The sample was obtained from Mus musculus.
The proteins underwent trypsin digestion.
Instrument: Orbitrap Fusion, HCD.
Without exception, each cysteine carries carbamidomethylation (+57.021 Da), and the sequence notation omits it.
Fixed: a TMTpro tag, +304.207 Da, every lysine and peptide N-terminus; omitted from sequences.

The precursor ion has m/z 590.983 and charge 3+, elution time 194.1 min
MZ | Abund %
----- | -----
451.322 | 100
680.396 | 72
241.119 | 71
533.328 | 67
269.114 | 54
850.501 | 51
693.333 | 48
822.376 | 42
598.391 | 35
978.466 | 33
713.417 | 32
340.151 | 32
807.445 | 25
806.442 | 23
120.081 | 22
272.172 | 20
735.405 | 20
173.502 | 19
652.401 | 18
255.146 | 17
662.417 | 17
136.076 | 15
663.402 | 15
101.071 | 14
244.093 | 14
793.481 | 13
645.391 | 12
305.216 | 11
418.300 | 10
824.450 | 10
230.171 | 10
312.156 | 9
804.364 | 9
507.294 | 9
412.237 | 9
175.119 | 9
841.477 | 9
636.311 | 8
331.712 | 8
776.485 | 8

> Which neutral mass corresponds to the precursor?
Evaluating 3 × (m/z − 1.00728) gives 1769.927 Da.

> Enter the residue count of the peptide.
Residue count: 13.

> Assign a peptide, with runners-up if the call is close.
LDFIGVEGSNYPR [0.99]

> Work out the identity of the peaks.
immonium F = 120.081, immonium Y = 136.076, y1 = 175.119, y2-17 = 255.146, y2 = 272.172, whole tag = 305.216, b1 = 418.300, b2 = 533.328, y5 = 636.311, a3 = 652.401, b3 = 680.396, y6 = 693.333, b4 = 793.481, y7-18 = 804.364, y7 = 822.376, b5 = 850.501, y9 = 978.466